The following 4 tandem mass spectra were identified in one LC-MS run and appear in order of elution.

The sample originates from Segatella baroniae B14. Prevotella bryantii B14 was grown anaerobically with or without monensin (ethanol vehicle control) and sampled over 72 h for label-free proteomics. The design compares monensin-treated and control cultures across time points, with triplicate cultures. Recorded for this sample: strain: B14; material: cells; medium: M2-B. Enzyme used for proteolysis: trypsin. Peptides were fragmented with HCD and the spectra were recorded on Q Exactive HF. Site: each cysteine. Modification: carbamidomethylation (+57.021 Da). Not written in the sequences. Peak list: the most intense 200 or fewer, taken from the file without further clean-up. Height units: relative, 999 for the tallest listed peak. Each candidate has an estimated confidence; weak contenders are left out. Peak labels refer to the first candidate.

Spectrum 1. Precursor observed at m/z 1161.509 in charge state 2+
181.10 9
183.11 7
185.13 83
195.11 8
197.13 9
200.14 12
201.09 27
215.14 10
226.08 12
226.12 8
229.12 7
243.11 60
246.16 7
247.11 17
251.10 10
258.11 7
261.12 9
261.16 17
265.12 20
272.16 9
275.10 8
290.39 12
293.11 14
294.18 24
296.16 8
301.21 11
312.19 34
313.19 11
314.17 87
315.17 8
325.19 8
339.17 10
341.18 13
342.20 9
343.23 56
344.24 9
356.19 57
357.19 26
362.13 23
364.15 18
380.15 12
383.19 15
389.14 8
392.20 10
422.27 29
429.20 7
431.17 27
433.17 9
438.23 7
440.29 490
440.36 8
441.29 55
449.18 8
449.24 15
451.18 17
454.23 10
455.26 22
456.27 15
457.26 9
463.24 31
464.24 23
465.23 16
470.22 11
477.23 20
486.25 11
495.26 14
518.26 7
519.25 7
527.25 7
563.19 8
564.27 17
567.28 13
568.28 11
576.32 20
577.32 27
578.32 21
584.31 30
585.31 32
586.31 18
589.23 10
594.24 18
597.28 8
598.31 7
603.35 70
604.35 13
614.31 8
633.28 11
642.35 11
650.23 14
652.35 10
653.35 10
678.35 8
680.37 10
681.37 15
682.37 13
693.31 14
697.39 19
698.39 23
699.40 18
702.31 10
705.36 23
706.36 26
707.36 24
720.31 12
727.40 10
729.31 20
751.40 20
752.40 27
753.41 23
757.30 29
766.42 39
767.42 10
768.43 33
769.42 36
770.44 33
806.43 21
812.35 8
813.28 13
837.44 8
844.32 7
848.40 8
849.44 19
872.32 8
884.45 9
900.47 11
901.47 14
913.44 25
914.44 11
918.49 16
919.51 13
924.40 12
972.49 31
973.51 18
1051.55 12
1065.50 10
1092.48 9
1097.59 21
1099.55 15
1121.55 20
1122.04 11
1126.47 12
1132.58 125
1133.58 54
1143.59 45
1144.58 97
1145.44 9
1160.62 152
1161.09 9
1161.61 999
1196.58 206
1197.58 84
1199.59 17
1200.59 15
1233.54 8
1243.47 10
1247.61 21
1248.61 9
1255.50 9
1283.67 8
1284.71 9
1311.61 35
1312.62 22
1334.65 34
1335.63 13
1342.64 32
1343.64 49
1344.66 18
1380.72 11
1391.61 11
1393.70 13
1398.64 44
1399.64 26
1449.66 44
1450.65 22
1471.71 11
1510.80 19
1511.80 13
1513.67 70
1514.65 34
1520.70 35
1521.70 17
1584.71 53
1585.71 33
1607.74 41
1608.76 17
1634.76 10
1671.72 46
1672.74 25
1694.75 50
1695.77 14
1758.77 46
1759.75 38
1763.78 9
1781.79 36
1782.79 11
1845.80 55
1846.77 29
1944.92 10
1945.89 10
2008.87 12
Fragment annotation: [(343.23, "y3 +PVK"), (440.29, "y4 +P"), (603.35, "y5 +Y"), (766.42, "y6 +Y"), (913.44, "y7 +M(ox)"), (1196.58, "y9 +PW"), (1311.61, "y10 +D"), (1398.64, "y11 +S"), (1513.67, "y12 +D"), (1584.71, "y13 +A"), (1671.72, "y14 +S"), (1758.77, "y15 +S"), (1845.80, "y16 +S"), (2008.87, "y17 +Y"), (185.13, "b2 +LA"), (314.17, "b3 +E"), (477.23, "b4 +Y"), (564.27, "b5 +S"), (924.40, "b9"), (422.27, "y4-18"), (1132.58, "y9-64"), (1247.61, "y10-64"), (1334.65, "y11-64"), (1520.70, "y13-64"), (1607.74, "y14-64"), (1781.79, "y16-64"), (296.16, "b3-18"), (633.28, "b6-18"), (720.31, "b7-18"), (449.24, "a4"), (195.11, "internal-PP"), (197.13, "internal-PV"), (201.09, "internal-AE"), (251.10, "internal-YS"), (261.12, "internal-YP"), (265.12, "internal-EY-28"), (275.10, "internal-EY-18"), (293.11, "internal-EY"), (294.18, "internal-PPV"), (362.13, "internal-EYS-18"), (364.15, "internal-AEY"), (380.15, "internal-EYS"), (431.17, "internal-PWM(ox)"), (451.18, "internal-AEYS"), (594.24, "internal-PWM(ox)Y"), (757.30, "internal-PWM(ox)YY"), (344.24, "y3 13C"), (441.29, "y4 13C"), (604.35, "y5 13C"), (767.42, "y6 13C"), (914.44, "y7 13C"), (1133.58, "y9-64 13C"), (1197.58, "y9 13C"), (1248.61, "y10-64 13C"), (1312.62, "y10 13C"), (1399.64, "y11 13C"), (1521.70, "y13-64 13C"), (1585.71, "y13 13C"), (1782.79, "y16-64 13C")]
Assignment: LAEYSSSADSDPWM(ox)YYPPVK
Confidence: 90%

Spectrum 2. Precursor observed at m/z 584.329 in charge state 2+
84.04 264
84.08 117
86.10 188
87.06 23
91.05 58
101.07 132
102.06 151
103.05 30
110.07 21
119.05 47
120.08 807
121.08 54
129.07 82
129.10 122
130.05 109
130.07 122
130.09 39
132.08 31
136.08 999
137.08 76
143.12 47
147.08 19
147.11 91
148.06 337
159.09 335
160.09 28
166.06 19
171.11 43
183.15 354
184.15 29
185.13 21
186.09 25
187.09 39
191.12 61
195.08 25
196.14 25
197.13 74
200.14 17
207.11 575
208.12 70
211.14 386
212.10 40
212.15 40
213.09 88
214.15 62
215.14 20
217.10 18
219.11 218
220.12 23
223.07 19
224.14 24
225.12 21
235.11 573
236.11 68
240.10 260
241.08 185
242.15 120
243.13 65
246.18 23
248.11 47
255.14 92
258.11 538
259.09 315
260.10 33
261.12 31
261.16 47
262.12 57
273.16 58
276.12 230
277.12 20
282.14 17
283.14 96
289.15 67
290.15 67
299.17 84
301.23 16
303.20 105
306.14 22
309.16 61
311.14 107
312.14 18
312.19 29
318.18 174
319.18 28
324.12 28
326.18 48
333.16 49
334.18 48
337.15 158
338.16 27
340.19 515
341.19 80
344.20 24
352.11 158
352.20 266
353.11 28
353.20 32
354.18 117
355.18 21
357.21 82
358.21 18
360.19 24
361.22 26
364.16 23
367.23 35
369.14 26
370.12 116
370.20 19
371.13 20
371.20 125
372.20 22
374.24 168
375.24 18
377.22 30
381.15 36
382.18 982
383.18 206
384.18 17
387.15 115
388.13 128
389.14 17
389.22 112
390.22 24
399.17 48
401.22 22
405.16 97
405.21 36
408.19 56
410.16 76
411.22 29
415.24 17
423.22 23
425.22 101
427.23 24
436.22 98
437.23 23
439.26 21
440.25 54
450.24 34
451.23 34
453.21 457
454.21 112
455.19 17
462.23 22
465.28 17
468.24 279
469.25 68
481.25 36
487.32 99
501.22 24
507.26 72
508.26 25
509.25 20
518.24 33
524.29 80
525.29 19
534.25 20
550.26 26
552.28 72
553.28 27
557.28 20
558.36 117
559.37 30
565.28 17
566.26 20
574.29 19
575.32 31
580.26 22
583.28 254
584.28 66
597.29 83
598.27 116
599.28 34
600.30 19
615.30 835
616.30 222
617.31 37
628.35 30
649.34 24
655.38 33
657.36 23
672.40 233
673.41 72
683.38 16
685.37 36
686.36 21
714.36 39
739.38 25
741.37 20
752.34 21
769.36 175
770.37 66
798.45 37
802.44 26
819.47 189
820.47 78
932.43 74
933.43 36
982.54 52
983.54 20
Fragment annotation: [(255.14, "y2 +HV"), (352.20, "y3 +P"), (465.28, "y4 +I"), (628.35, "y5 +Y"), (242.15, "b2 +QL"), (299.17, "b3 +G"), (739.38, "y6-17"), (224.14, "b2-18"), (225.12, "b2-17"), (282.14, "b3-17"), (685.37, "b6-18"), (686.36, "b6-17"), (798.45, "b7-18"), (101.07, "a1"), (214.15, "a2"), (575.32, "precursor-18^2+"), (84.04, "Imm-Q-17"), (86.10, "Imm-L/I"), (110.07, "Imm-H"), (136.08, "Imm-Y"), (137.08, "Imm-Y 13C"), (353.20, "y3 13C")]
Assignment: QLGLQYIPHV
Confidence: 85%
Other possibilities: anything else (prob. 15%)
Likely co-fragmented peptide: KAGNPDWYFNALAGVK (3+), giving y1 147.11, b2 200.14, y2 246.18, y3 303.20, y4 374.24, y5 487.32, y6 558.36, b6 583.28, y7 672.40, b7 769.36, y8 819.47, b8 932.43, y9 982.54

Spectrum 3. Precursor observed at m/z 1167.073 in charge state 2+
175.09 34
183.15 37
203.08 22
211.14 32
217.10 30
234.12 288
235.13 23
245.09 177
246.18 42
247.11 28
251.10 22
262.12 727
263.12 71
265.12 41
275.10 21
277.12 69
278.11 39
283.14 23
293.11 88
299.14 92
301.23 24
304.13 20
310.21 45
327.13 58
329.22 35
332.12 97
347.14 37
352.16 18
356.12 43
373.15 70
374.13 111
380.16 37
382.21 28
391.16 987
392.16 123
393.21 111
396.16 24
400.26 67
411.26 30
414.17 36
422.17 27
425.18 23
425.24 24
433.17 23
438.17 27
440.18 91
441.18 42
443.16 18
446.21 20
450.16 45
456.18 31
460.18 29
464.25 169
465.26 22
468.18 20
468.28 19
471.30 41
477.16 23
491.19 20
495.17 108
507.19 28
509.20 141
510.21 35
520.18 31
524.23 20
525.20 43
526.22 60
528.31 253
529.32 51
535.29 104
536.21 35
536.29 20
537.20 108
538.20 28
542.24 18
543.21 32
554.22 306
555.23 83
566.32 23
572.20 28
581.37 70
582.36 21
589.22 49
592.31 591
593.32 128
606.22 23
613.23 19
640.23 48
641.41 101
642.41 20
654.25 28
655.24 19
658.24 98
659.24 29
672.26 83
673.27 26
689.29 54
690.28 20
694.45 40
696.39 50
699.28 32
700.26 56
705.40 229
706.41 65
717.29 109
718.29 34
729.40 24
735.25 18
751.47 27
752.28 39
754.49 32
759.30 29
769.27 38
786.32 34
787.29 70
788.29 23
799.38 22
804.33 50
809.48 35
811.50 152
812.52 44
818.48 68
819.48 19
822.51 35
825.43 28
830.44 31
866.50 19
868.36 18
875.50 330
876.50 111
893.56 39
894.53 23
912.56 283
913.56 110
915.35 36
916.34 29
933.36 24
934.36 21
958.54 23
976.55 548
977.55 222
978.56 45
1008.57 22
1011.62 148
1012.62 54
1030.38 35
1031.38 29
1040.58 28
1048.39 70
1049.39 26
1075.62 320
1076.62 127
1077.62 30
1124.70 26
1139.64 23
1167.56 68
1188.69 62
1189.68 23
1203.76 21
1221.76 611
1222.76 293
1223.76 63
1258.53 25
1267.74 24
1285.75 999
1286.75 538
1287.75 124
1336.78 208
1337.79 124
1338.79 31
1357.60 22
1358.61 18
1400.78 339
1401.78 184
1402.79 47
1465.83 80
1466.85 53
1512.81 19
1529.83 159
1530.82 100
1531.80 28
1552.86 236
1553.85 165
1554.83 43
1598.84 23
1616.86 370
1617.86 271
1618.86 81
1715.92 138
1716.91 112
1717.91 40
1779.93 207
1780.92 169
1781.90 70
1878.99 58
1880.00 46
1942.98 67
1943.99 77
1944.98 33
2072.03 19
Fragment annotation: [(246.18, "y2 +VK"), (393.21, "y3 +M(ox)"), (464.25, "y4 +A"), (535.29, "y5 +A"), (592.31, "y6 +G"), (705.40, "y7 +I"), (818.48, "y8 +L"), (875.50, "y9 +G"), (976.55, "y10 +T"), (1075.62, "y11 +V"), (1285.75, "y13 +PI"), (1400.78, "y14 +D"), (1529.83, "y15 +E"), (1616.86, "y16 +S"), (1779.93, "y17 +Y"), (1942.98, "y18 +Y"), (2072.03, "y19 +E"), (262.12, "b2 +NF"), (391.16, "b3 +E"), (554.22, "b4 +Y"), (717.29, "b5 +Y"), (933.36, "b7 +SE"), (1048.39, "b8 +D"), (1258.53, "b10 +PI"), (1357.60, "b11 +V"), (329.22, "y3-64"), (400.26, "y4-64"), (471.30, "y5-64"), (528.31, "y6-64"), (754.49, "y8-64"), (811.50, "y9-64"), (912.56, "y10-64"), (958.54, "y10-18"), (1011.62, "y11-64"), (1221.76, "y13-64"), (1267.74, "y13-18"), (1336.78, "y14-64"), (1465.83, "y15-64"), (1552.86, "y16-64"), (1598.84, "y16-18"), (1715.92, "y17-64"), (1878.99, "y18-64"), (245.09, "b2-17"), (373.15, "b3-18"), (374.13, "b3-17"), (536.21, "b4-18"), (537.20, "b4-17"), (699.28, "b5-18"), (700.26, "b5-17"), (915.35, "b7-18"), (916.34, "b7-17"), (1030.38, "b8-18"), (234.12, "a2"), (689.29, "a5"), (183.15, "internal-PI-28"), (211.14, "internal-PI"), (251.10, "internal-YS"), (265.12, "internal-EY-28"), (275.10, "internal-EY-18"), (277.12, "internal-FE"), (293.11, "internal-EY"), (299.14, "internal-YY-28"), (310.21, "internal-PIV"), (327.13, "internal-YY"), (347.14, "internal-GAAM(ox)"), (396.16, "internal-YYS-18"), (411.26, "internal-PIVT"), (414.17, "internal-YYS"), (422.17, "internal-FEY-18"), (425.24, "internal-DPIV"), (438.17, "internal-EYY-18"), (440.18, "internal-FEY"), (456.18, "internal-EYY"), (468.28, "internal-PIVTG"), (495.17, "internal-YSED"), (581.37, "internal-PIVTGL"), (235.13, "a2 13C"), (263.12, "b2 13C"), (392.16, "b3 13C"), (465.26, "y4 13C"), (529.32, "y6-64 13C"), (536.29, "y5 13C"), (538.20, "b4-17 13C"), (555.23, "b4 13C"), (593.32, "y6 13C"), (706.41, "y7 13C"), (718.29, "b5 13C"), (819.48, "y8 13C"), (876.50, "y9 13C"), (913.56, "y10-64 13C"), (934.36, "b7 13C"), (977.55, "y10 13C"), (978.56, "y10 13C2"), (1012.62, "y11-64 13C"), (1031.38, "b8-18 13C"), (1049.39, "b8 13C"), (1076.62, "y11 13C"), (1077.62, "y11 13C2"), (1222.76, "y13-64 13C"), (1223.76, "y13-64 13C2"), (1286.75, "y13 13C"), (1287.75, "y13 13C2"), (1337.79, "y14-64 13C"), (1338.79, "y14-64 13C2"), (1358.61, "b11 13C"), (1401.78, "y14 13C"), (1402.79, "y14 13C2"), (1530.82, "y15 13C"), (1553.85, "y16-64 13C"), (1617.86, "y16 13C"), (1618.86, "y16 13C2"), (1716.91, "y17-64 13C"), (1717.91, "y17-64 13C2"), (1780.92, "y17 13C"), (1880.00, "y18-64 13C"), (1943.99, "y18 13C"), (1944.98, "y18 13C2")]
Assignment: NFEYYSEDPIVTGLIGAAM(ox)VK
Confidence: 99%

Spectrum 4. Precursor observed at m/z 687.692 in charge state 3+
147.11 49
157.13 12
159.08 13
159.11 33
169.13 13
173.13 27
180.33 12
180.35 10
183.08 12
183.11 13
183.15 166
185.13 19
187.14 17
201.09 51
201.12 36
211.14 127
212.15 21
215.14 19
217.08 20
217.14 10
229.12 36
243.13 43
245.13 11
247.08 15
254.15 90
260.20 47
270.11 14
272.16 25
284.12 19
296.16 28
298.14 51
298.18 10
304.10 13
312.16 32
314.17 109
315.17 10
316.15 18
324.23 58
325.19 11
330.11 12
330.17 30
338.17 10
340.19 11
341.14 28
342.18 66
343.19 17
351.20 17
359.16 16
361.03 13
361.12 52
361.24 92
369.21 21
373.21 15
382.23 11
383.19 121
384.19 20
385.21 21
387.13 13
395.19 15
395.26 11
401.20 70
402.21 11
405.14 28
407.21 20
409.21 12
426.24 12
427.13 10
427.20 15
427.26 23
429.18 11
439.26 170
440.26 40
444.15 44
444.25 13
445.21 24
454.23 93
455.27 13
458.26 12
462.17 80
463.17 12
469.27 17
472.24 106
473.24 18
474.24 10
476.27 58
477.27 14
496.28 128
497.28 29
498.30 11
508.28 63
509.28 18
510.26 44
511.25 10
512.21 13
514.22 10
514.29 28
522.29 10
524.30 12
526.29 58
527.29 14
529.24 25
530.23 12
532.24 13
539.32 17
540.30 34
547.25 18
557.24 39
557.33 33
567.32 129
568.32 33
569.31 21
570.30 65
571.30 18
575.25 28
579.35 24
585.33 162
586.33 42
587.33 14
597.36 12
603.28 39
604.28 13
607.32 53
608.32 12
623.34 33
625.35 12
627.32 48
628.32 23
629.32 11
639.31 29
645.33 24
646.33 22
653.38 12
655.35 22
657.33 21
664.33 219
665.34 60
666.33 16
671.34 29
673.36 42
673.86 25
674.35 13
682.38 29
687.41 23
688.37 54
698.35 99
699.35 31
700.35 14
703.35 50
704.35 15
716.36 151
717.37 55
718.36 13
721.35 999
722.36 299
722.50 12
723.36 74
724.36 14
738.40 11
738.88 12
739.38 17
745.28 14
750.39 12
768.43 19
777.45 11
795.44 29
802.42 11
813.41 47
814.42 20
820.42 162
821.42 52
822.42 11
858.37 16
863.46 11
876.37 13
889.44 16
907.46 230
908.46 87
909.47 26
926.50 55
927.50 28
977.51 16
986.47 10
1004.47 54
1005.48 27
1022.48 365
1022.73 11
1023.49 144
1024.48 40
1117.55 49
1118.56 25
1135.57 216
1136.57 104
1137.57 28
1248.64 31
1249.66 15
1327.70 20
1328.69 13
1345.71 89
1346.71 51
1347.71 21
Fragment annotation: [(147.11, "y1 +K"), (260.20, "y2 +I"), (361.24, "y3 +T"), (476.27, "y4 +D"), (664.33, "y6 +GM"), (721.35, "y7 +G"), (820.42, "y8 +V"), (907.46, "y9 +S"), (454.23, "y9^2+"), (1022.48, "y10 +D"), (1135.57, "y11 +I"), (1345.71, "y13 +PI"), (673.36, "y13^2+"), (738.88, "y14^2+ +M"), (159.08, "b2 +AS"), (272.16, "b3 +I"), (401.20, "b4 +E"), (472.24, "b5 +A"), (716.36, "b7 +LM"), (813.41, "b8 +P"), (926.50, "b9 +I"), (458.26, "y4-18"), (703.35, "y7-18"), (802.42, "y8-18"), (889.44, "y9-18"), (1004.47, "y10-18"), (1117.55, "y11-18"), (1327.70, "y13-18"), (254.15, "b3-18"), (383.19, "b4-18"), (567.32, "b6-18"), (698.35, "b7-18"), (373.21, "a4"), (444.25, "a5"), (688.37, "a7"), (157.13, "internal-AL-28"), (173.13, "internal-SI-28"), (183.08, "internal-EA-18"), (183.11, "internal-SI-18"), (183.15, "internal-PI-28"), (185.13, "internal-AL"), (187.14, "internal-TI-28"), (201.09, "internal-EA"), (201.12, "internal-SI"), (211.14, "internal-PI"), (215.14, "internal-TI"), (217.08, "internal-DT"), (217.14, "internal-LM-28"), (229.12, "internal-ID"), (243.13, "internal-IE"), (245.13, "internal-LM"), (247.08, "internal-MD"), (296.16, "internal-IEA-18"), (298.14, "internal-IDS-18"), (304.10, "internal-GMD"), (312.16, "internal-SIE-18"), (314.17, "internal-IEA"), (316.15, "internal-IDS"), (324.23, "internal-PII"), (330.17, "internal-SIE"), (342.18, "internal-LMP"), (359.16, "internal-DSVG"), (361.12, "internal-GGMD"), (405.14, "internal-GMDT"), (439.26, "internal-PIID"), (445.21, "internal-EALM"), (455.27, "internal-LMPI"), (526.29, "internal-PIIDS"), (625.35, "internal-PIIDSV"), (212.15, "internal-PI 13C"), (315.17, "internal-IEA 13C"), (384.19, "b4-18 13C"), (402.21, "b4 13C"), (440.26, "internal-PIID 13C"), (473.24, "b5 13C"), (474.24, "b5 13C2"), (477.27, "y4 13C"), (527.29, "internal-PIIDS 13C"), (568.32, "b6-18 13C"), (665.34, "y6 13C"), (673.86, "y13^2+ 13C"), (699.35, "b7-18 13C"), (704.35, "y7-18 13C"), (717.37, "b7 13C"), (722.36, "y7 13C"), (723.36, "y7 13C2"), (724.36, "y7 13C3"), (739.38, "y14^2+ 13C"), (814.42, "b8 13C"), (821.42, "y8 13C"), (908.46, "y9 13C"), (909.47, "y9 13C2"), (927.50, "b9 13C"), (1005.48, "y10-18 13C"), (1023.49, "y10 13C"), (1024.48, "y10 13C2"), (1118.56, "y11-18 13C"), (1136.57, "y11 13C"), (1137.57, "y11 13C2"), (1328.69, "y13-18 13C"), (1346.71, "y13 13C"), (1347.71, "y13 13C2")]
Assignment: ASIEALMPIIDSVGGMDTIK
Confidence: 98%